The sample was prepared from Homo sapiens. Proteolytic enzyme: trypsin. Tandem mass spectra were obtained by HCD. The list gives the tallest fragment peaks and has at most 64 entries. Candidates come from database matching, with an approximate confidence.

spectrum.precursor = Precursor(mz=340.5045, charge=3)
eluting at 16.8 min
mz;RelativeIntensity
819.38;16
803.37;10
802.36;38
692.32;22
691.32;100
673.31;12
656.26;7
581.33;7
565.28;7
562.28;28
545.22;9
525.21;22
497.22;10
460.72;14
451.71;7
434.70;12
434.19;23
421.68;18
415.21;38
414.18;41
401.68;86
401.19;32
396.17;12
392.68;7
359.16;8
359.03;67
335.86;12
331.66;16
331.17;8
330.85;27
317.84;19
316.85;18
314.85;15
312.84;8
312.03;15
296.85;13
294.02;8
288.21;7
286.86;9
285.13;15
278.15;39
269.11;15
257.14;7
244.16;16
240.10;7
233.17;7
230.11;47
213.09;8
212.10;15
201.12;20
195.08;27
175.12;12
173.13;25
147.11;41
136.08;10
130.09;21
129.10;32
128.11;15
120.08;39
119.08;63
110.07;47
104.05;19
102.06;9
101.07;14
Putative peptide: VTQEFHMK
Assignment confidence: 99%
Modified residues: none; Formula: C45H70N12O13S; Intensity explained: 57%; Bond coverage: 6 of 7; Source protein: Apolipoprotein B-100 (APOB, P04114); Protein positions: 4178-4185; Protein's organism: Homo sapiens; Precursor neutral mass: 1018.492 Da; Order taken from the database: V1-T2
Labelled peaks: 101.07 -> immonium Q | 102.06 -> immonium E | 104.05 -> immonium M | 110.07 -> immonium H | 120.08 -> immonium F | 129.10 -> y1-H2O | 130.09 -> y1-NH3 | 147.11 -> y1 | 173.13 -> a2 | 201.12 -> b2 | 212.10 -> int. TQ-H2O | 230.11 -> int. TQ | 257.14 -> int. FH-CO | 269.11 -> int. HM | 278.15 -> y2 | 285.13 -> int. FH | 401.19 -> y6-H2O²⁺ | 401.68 -> y6-NH3²⁺ | 414.18 -> int. EFH | 415.21 -> y3 | 451.71 -> y7-H2O²⁺ | 562.28 -> y4 | 673.31 -> y5-H2O | 691.32 -> y5 | 802.36 -> y6-NH3 | 819.38 -> y6